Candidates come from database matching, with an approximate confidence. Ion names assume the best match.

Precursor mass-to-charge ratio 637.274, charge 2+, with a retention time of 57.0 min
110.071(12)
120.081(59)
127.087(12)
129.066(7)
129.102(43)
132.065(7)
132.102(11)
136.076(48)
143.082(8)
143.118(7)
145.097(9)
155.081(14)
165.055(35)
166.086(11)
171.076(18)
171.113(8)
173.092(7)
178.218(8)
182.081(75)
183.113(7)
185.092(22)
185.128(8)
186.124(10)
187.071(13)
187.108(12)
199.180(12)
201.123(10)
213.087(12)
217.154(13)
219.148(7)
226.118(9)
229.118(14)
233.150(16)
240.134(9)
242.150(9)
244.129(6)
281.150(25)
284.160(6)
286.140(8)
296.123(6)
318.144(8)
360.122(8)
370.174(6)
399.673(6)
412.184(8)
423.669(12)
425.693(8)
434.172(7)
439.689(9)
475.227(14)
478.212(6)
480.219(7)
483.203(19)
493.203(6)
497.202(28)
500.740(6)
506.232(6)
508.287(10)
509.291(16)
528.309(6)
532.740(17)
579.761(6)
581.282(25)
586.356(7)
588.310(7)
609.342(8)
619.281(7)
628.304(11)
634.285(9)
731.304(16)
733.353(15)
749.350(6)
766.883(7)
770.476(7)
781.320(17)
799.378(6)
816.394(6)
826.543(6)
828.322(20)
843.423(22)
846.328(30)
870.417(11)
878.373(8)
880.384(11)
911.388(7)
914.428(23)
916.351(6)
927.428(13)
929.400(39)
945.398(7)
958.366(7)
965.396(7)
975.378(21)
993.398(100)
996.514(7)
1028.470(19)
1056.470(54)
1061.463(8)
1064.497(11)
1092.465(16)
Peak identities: 120.081 = immonium F; 136.076 = immonium Y; 182.081 = y(1); 185.092 = a(2); 213.087 = b(2); 281.150 = y(2); 296.123 = b(3)-CH4SO; 360.122 = b(3); 423.669 = b(8)++; 497.202 = b(9)++; 579.761 = y(10)++; 731.304 = b(7); 828.322 = b(8)-H2O; 846.328 = b(8); 914.428 = y(8); 929.400 = b(9)-CH4SO; 993.398 = b(9); 1028.470 = b(10)-CH4SO; 1061.463 = y(9); 1092.465 = b(10)
Assignment: DPM(ox)GKEGDFVY (very strong)
Modifications: oxidation on M3
Chemical formula: C56H80N12O20S
Theoretical neutral mass: 1272.5333 Da
Matched intensity: 39%
Cleavages seen: 7 of 10
Protein: SAM and SH3 domain-containing protein 1 (SASH1, O94885)
Protein positions: 426-436
Precursor neutral mass: 1272.533 Da

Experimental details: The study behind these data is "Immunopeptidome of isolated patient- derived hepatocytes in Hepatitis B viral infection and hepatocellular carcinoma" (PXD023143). Source species: Homo sapiens. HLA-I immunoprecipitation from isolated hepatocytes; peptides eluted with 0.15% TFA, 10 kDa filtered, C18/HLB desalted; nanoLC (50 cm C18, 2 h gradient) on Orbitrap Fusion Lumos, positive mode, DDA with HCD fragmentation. Recorded for this sample: extract: HLA-I bound peptides (immunoprecipitation). No protease was used to prepare these peptides. Setup: Orbitrap Fusion Lumos, HCD.